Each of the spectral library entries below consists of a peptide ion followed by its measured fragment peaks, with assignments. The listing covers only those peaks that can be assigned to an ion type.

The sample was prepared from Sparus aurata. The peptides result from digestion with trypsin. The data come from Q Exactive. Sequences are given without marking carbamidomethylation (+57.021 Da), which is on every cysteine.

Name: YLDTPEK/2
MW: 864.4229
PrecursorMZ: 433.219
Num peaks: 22
70.066 310 P immonium
74.061 95 T immonium
84.045 156 E-18 immonium
84.082 225 K-17 immonium
86.097 461 L/I immonium
102.056 73 E immonium
129.103 255 y1-18
130.087 100 y1-17
136.076 999 Y immonium
147.113 197 y1
171.113 25 TP-28 internal
199.108 32 TP internal
227.103 104 PE internal
249.160 338 a2
258.145 26 y2-18
276.156 22 y2
277.155 37 b2
373.209 214 y3
474.257 77 y4
571.274 36 y5-18
589.285 97 y5
702.370 56 y6
Estimated confidence: 99%

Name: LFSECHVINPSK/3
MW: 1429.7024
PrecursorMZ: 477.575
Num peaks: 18
102.055 146 E immonium
110.071 355 H immonium
120.080 999 F immonium
129.102 630 y1-18
130.086 244 y1-17
133.042 109 C(cam) immonium
147.112 436 y1
217.081 69 SE internal
233.164 418 a2
234.144 124 y2
331.196 349 y3
445.239 112 y4
514.169 90 SECH internal
558.323 118 y5
585.779 227 y10^2+
657.389 96 y6
659.313 130 y11^2+
794.448 75 y7
Estimated confidence: 99%

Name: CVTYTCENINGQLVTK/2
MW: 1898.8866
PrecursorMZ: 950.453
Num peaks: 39
133.042 140 a1
136.075 98 Y immonium
147.112 100 y1
201.122 72 VT internal
230.149 43 y2-18
232.110 999 a2
237.122 128 TY-28 internal
248.159 403 y2
260.105 532 b2
262.084 43 TC internal
265.116 72 TY internal
300.129 66 NGQ internal
333.157 43 a3
343.141 556 b3-18
347.226 93 y3
348.154 57 TYT-18 internal
361.151 489 b3
366.163 59 TYT internal
413.212 78 INGQ internal
460.309 173 y4
505.170 40 TCEN internal
506.204 90 b4-18
588.368 57 y5
607.249 57 b5-18
625.263 64 b5
645.388 176 y6
742.403 84 y7-17
759.429 310 y7
872.515 127 y8
986.556 134 y9
1115.599 113 y10
1258.609 72 y11-17
1275.621 215 y11
1376.678 318 y12
1377.677 339 y12 iso1
1539.739 177 y13
1622.772 62 y14-18
1640.776 115 y14
1641.792 194 y14 iso1
Estimated confidence: 99%

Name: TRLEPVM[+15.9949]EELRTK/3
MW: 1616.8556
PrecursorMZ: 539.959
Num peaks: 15
129.102 999 y1-18
130.086 400 y1-17
147.113 488 y1
186.123 198 b3^2+
299.171 224 b5^2+
500.283 481 b4
517.346 146 y4
518.626 193 p-64^3+
597.334 139 b5
646.388 135 y5
668.409 104 a6
696.402 232 b6
775.435 233 y6
858.468 126 y7-64
922.465 122 y7
Estimated confidence: 98%